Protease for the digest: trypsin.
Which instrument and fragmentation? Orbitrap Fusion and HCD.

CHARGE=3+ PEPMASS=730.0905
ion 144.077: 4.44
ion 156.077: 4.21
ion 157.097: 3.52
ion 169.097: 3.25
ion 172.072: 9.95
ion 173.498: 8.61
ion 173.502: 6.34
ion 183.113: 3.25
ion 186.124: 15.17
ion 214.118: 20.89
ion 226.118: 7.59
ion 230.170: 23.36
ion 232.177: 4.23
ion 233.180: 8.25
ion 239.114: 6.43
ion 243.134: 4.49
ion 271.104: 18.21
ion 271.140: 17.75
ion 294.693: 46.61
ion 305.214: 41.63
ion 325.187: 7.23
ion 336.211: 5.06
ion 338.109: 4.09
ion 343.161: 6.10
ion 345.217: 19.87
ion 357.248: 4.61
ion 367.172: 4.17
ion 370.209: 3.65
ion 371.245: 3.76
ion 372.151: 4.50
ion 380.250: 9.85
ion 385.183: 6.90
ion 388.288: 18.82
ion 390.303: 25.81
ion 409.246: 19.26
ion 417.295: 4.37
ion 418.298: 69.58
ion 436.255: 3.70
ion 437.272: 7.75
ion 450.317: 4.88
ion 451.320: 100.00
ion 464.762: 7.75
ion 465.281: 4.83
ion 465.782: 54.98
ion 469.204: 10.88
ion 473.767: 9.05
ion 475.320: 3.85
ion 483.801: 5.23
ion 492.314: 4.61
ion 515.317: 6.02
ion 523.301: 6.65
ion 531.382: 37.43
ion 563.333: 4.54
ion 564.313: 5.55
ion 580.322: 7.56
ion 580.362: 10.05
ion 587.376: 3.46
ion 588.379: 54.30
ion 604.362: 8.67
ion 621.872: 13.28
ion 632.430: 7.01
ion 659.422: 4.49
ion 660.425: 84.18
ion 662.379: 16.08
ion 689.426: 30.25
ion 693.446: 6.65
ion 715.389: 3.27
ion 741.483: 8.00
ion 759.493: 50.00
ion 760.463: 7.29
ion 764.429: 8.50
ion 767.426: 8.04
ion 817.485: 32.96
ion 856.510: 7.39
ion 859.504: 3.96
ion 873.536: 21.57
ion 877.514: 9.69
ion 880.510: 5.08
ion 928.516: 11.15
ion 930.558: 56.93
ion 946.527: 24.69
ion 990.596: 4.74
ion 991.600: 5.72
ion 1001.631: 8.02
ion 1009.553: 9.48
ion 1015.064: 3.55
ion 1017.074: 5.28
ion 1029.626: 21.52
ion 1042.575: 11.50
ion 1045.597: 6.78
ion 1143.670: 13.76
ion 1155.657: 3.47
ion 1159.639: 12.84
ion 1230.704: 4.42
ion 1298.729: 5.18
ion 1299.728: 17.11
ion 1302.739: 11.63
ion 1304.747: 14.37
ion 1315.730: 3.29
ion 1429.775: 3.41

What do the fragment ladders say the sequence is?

The neutral mass is 2187.250 Da for the 3+ precursor at m/z 730.0905.

y ladder (C-terminus first), start = water + proton (19.018):
y1 451.320: +432.302 = K(+304.21)
y2 588.379: +137.059 = H
y3 689.426: +101.047 = T
y4 760.463: +71.037 = A
y5 817.485: +57.022 = G
y6 946.527: +129.042 = E
y7 1045.597: +99.070 = V
y8 1159.639: +114.042 = N
y? 1315.730: +156.091 = a mass that would fit R, or G + V
y? 1429.775: +114.045 = N
From the last y ion to the whole peptide (MH+): 758.48 = a gap, not read here

b series, N-terminal end first, starting from the mass of a proton (1.007):
b1 418.298: +417.291 = L/I with the terminal +304.21
b2 531.382: +113.084 = L/I
b3 660.425: +129.043 = E
b4 759.493: +99.068 = V
b5 873.536: +114.043 = N
b6 930.558: +57.022 = G
b7 1029.626: +99.068 = V
b8 1143.670: +114.044 = N

The peptide assignment is [TMTpro]-ILEVNGVNVEGATHK[TMTpro], for which the calculated mass is 2187.251 Da. The masses do not tell L from I, so that choice is not read from the ladders.

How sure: secure
Annotation:
* 144.077 = internal-NG-CO
* 157.097 = internal-GV
* 172.072 = internal-NG
* 186.124 = internal-VN-CO
* 214.118 = internal-VN
* 239.114 = internal-TH
* 243.134 = internal-LE
* 271.140 = internal-VNG
* 294.693 = y2^2
* 305.214 = whole tag
* 336.211 = y3-H2O^2
* 343.161 = internal-EVN
* 345.217 = y3^2
* 367.172 = internal-GATH
* 370.209 = internal-VNGV
* 385.183 = internal-NGVN
* 390.303 = a1
* 409.246 = y5^2
* 418.298 = b1
* 451.320 = y1
* 464.762 = y6-H2O^2
* 473.767 = y6^2
* 523.301 = y7^2
* 531.382 = b2
* 580.322 = y8^2
* 588.379 = y2
* 632.430 = a3
* 660.425 = b3
* 689.426 = y3
* 715.389 = y11^2
* 741.483 = b4-H2O
* 759.493 = b4
* 760.463 = y4
* 817.485 = y5
* 856.510 = b5-NH3
* 873.536 = b5
* 928.516 = y6-H2O
* 930.558 = b6
* 946.527 = y6
* 1001.631 = a7
* 1029.626 = b7
* 1045.597 = y7
* 1143.670 = b8
* 1159.639 = y8
* 1315.730 = y10
* 1429.775 = y11
Likely also present: [TMTpro]-IGEYLEK[TMTpro] [z=2] - b2 475.320, y2 580.362, b3 604.362, y3 693.446, b4 767.426, b5 880.510, b6 1009.553, y6 1042.575